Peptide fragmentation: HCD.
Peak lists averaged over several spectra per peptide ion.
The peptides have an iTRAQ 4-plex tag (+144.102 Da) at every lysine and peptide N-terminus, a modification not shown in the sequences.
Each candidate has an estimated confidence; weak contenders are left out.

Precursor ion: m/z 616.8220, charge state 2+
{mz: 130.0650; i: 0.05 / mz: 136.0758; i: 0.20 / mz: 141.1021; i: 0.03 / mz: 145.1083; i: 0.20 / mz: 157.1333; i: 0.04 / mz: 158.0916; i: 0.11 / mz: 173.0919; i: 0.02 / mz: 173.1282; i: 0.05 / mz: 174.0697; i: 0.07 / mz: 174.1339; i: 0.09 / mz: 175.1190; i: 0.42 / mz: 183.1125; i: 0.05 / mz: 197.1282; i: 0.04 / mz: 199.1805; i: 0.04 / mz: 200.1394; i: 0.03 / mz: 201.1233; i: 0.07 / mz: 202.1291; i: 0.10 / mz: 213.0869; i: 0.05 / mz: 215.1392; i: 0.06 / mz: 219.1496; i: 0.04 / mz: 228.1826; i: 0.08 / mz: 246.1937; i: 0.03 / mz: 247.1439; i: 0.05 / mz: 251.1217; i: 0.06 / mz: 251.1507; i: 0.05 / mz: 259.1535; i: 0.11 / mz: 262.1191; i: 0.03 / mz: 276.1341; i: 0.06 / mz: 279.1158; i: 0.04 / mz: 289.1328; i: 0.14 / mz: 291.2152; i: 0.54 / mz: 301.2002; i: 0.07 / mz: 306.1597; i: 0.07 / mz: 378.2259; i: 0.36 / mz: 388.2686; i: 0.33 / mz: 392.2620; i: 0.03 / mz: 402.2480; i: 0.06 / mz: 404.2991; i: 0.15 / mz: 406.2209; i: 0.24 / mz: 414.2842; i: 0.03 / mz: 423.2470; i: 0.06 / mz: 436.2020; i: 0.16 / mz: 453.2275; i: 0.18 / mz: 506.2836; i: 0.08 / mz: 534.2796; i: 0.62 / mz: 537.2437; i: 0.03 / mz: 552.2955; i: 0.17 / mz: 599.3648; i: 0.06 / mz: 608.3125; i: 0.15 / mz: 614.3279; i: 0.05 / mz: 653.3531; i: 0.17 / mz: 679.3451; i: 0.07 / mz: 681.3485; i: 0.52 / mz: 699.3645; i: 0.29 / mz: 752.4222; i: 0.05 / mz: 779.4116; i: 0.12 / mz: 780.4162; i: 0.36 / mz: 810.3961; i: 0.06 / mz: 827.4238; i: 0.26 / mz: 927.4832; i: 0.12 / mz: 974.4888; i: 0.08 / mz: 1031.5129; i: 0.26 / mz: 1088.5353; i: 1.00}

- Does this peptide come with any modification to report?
  No, none to report.

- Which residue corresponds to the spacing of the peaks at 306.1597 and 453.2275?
  Subtraction gives 147.0678, which matches the residue mass of phenylalanine (F) (147.0684).

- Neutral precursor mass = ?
  1231.629 Da, calculated as (m/z − 1.00728) × 2.

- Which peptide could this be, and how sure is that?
  GGFQFVFMR, 99%

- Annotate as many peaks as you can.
  tag ion 145.1083; y1-NH3+ 158.0916; a1+ 174.1339; y1+ 175.1190; b1+ 202.1291; int FV-CO 219.1496; int FV 247.1439; int FM-CO 251.1217; b2+ 259.1535; int FQ 276.1341; int FM 279.1158; y2-NH3+ 289.1328; y2+ 306.1597; a3+ 378.2259; b3+ 406.2209; y3-NH3+ 436.2020; y3+ 453.2275; a4+ 506.2836; b4+ 534.2796; y4+ 552.2955; precursor-NH3++ 608.3125; a5+ 653.3531; b5+ 681.3485; y5+ 699.3645; a6+ 752.4222; b6+ 780.4162; y6-NH3+ 810.3961; y6+ 827.4238; b7+ 927.4832; y7+ 974.4888; y8+ 1031.5129

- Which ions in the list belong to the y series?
  y1, y2, y3, y4, y5, y6, y7 and y8.

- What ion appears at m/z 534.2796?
  That's b4+ at m/z 534.2796, in other words the first 4 residues (GGFQ), charge 1+.